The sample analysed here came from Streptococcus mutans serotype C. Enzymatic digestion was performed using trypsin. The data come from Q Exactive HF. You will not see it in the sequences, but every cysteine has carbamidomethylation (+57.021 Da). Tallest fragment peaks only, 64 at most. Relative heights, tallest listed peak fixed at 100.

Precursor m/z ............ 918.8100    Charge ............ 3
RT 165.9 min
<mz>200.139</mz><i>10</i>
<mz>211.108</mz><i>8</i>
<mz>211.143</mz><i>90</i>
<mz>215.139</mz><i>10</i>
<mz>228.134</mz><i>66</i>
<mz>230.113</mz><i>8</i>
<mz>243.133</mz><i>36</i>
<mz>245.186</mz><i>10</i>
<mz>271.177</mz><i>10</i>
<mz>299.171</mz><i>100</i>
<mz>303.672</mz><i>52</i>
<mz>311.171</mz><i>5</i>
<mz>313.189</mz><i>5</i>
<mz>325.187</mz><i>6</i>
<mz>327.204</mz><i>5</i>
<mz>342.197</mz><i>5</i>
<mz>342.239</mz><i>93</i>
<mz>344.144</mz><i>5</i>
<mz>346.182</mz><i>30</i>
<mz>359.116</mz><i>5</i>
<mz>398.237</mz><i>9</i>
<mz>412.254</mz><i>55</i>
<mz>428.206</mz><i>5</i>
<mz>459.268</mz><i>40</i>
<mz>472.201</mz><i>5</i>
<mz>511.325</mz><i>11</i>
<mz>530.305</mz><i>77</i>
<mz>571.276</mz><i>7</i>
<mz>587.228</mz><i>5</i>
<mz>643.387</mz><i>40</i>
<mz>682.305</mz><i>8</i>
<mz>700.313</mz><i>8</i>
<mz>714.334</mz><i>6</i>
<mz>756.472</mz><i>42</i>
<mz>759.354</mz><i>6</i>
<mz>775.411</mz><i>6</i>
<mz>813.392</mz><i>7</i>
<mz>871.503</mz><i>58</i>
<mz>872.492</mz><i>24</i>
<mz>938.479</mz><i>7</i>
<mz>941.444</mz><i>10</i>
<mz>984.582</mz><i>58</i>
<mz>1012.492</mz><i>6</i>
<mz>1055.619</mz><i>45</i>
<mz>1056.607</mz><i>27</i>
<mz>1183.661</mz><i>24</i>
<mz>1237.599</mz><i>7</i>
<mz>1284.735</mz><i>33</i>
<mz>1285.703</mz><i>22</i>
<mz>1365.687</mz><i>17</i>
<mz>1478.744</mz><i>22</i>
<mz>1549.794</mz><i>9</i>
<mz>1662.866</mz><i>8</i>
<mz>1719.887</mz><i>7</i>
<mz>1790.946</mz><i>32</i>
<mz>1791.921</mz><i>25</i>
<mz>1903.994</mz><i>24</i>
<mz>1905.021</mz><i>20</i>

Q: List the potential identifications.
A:
#1 IEVNDELGAAEESLTQALDLLALNGR, probability 99%

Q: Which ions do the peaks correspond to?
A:
ion	m/z
a2	215.139
b2	243.133
int(ALN)	299.171
int(QAL)	313.189
b3	342.197
y3	346.182
int(NDE)	359.116
int(LALN)	412.254
y4	459.268
int(NDEL)	472.201
y5	530.305
b5	571.276
y6	643.387
b6-H2O	682.305
b6	700.313
y7	756.472
b7	813.392
y8	871.503
b9	941.444
y9	984.582
b10	1012.492
y10	1055.619
y11	1183.661
y12	1284.735

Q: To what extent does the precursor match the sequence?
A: The error is -0.1 ppm relative to the theoretical m/z of 918.8100.